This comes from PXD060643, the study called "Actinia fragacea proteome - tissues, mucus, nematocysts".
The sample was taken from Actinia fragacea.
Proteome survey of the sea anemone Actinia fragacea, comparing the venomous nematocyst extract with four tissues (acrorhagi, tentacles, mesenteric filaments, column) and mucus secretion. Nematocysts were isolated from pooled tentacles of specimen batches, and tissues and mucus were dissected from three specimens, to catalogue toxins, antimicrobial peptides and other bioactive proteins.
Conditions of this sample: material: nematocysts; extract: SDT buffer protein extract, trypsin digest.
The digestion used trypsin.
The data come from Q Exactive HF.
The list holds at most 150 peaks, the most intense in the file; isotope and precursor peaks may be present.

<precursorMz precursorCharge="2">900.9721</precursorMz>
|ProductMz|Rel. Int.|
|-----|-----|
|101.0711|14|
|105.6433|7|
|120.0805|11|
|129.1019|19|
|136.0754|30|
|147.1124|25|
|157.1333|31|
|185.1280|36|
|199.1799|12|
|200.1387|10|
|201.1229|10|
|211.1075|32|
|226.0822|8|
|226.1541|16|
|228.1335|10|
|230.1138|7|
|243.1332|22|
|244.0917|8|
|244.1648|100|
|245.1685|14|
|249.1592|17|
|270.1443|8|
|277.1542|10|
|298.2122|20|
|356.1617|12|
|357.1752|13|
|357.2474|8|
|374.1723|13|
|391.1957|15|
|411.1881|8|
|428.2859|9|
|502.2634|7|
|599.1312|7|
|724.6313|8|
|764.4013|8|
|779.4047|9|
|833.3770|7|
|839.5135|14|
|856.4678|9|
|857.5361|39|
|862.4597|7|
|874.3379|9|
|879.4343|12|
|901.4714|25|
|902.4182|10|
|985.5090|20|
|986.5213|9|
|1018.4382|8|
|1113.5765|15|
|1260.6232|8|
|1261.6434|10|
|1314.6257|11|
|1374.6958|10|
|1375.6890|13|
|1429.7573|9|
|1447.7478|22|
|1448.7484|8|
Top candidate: AILENFQEEEGIAIPK - very high
Formula: C81H129N19O27; Precursor mass error: -0.5 ppm; From protein: serine--tRNA ligase (LOC116300296, A0A6P8IA72); Location: 436-451; Peptide ends: one end was not made by the enzyme
Fragment assignments: 147.1124 (y1+) | 244.1648 (y2+) | 357.2474 (y3+) | 428.2859 (y4+) | 856.4678 (y8+) | 985.5090 (y9+) | 1113.5765 (y10+) | 1374.6958 (y12+) | 185.1280 (b2+) | 298.2122 (b3+) | 129.1019 (y1-H2O+) | 226.1541 (y2-H2O+) | 157.1333 (a2+) | 357.1752 (int. LEN) | 101.0711 (immonium Q) | 120.0805 (immonium F) | 245.1685 (y2+ isotope) | 1375.6890 (y12+ isotope)